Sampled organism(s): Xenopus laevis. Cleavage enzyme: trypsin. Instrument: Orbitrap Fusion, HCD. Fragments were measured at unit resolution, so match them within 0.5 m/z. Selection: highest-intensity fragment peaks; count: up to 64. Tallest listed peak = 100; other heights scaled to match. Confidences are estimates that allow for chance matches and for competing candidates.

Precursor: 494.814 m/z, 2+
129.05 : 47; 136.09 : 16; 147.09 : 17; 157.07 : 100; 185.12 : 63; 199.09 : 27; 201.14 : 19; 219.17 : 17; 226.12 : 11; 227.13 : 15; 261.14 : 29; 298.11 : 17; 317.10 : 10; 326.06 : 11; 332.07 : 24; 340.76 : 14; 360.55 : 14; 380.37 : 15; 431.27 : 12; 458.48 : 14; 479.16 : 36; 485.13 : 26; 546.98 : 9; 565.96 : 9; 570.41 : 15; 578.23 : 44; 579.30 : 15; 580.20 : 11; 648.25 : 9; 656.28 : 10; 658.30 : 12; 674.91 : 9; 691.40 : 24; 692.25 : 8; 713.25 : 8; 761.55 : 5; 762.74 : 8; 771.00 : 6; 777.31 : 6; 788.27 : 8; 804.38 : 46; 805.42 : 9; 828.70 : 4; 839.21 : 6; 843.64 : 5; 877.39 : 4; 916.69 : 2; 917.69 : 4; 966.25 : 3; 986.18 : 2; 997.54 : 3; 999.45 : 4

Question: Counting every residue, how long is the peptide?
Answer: Residues: 9.

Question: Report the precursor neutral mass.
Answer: 987.613 Da, the result of (m/z minus 1.00728) times 2.

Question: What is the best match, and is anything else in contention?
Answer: AILIVFANK (99%)

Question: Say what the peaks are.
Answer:
- 129.05: y1-H2O+
- 147.09: y1+
- 157.07: a2+
- 185.12: b2+
- 261.14: y2+
- 298.11: b3+
- 332.07: y3+
- 479.16: y4+
- 578.23: y5+
- 579.30: y5+ M+1
- 691.40: y6+
- 692.25: y6+ M+1
- 804.38: y7+
- 805.42: y7+ M+1
- 917.69: y8+